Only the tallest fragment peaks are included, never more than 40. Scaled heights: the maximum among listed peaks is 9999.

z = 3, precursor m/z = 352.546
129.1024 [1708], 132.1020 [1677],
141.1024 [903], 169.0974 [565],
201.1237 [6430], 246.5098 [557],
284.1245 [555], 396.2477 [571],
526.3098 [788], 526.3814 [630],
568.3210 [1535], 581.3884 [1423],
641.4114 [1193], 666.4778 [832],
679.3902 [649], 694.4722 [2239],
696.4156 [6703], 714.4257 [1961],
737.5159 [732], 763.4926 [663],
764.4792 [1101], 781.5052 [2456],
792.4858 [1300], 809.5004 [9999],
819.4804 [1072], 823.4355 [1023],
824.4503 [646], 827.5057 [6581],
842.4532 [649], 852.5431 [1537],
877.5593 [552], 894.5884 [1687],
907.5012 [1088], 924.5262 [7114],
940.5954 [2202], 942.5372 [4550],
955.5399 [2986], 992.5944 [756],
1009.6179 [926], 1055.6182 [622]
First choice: DLKRKPADL, 95%
Formula: C46H82N14O14
Intensity explained: 52%
Cleavages seen: 5 of 8
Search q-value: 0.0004
Precursor neutral mass: 1054.616 Da
Order taken from the database: K3-K5, P6-A7
Ion assignments: y1 132.1020 | y7 827.5057 | y8 940.5954 | b5 641.4114 | b7 809.5004 | b8 924.5262 | b7-18(2+) 396.2477 | b8-17 907.5012 | a2 201.1237 | a7 781.5052 | precursor 1055.6182 | internal-PA-28 141.1024 | internal-PA 169.0974 | internal-PAD 284.1245 | internal-LKRK 526.3814

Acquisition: The sample is from Homo sapiens. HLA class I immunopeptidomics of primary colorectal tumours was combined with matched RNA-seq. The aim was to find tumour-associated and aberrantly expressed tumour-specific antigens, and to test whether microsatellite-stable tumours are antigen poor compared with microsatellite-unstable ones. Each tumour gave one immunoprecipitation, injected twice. Was there a digestion step? No, the peptides were measured without protease treatment. The mass spectrometer used for acquisition was Orbitrap Ascend.